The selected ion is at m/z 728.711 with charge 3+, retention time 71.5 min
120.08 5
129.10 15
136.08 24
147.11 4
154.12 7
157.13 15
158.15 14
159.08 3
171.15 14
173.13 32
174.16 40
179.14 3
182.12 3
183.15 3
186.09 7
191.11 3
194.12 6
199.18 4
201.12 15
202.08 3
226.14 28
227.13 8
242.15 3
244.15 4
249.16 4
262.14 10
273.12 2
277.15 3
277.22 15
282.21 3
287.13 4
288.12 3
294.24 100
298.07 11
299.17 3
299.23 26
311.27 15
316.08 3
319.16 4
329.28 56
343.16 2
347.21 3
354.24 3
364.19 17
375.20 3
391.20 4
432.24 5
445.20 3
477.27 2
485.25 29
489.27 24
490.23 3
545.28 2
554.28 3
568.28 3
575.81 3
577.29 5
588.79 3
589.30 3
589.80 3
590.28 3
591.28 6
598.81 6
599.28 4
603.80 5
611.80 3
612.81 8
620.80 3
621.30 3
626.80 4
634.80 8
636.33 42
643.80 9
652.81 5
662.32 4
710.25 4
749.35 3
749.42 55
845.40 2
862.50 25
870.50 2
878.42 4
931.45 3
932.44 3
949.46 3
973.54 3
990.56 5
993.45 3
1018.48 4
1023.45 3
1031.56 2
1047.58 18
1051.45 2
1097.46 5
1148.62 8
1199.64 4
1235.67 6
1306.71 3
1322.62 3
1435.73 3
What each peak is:
ion	m/z
imm(F)	120.08
y1-H2O	129.10
imm(Y)	136.08
y1	147.11
a2	173.13
b2	201.12
y2	262.14
NSA internal	273.12
TGQ internal	287.13
SAE internal	288.12
GQI internal	299.17
GGID internal	343.16
b3	364.19
IFGG internal	375.20
YLN internal	391.20
y4	432.24
b4	477.27
y5	489.27
y6	636.33
y7	749.42
y8	862.50
b8	878.42
b9-H2O	931.45
b9-NH3	932.44
b9	949.46
y9-NH3	973.54
y9	990.56
b10-H2O	1018.48
y10	1047.58
y11	1148.62
y12	1235.67
y13	1306.71
b13	1322.62
Shortlist:
1. SLYLNSAEASTGQIIFGGIDK: 99%
Mods: none; Explained intensity: 38%; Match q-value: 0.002; Protein: Secreted aspartic protease 5 (SAP5, P43094); Precursor neutral mass: 2183.111 Da; Order not fixed by the main ion series: S1-L2, N5-E8, G18-I19

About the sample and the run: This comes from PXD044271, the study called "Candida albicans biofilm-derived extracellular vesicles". The sample was sourced from Candida albicans. Proteomic identification of proteins carried by extracellular vesicles isolated from 48-h biofilms of Candida albicans, used to study the vesicles' roles in caspofungin tolerance, biofilm detachment and proteolytic activity. The deposited run covers vesicles from strain SC5314. Protease for the digest: trypsin. Instrument = Q Exactive HF.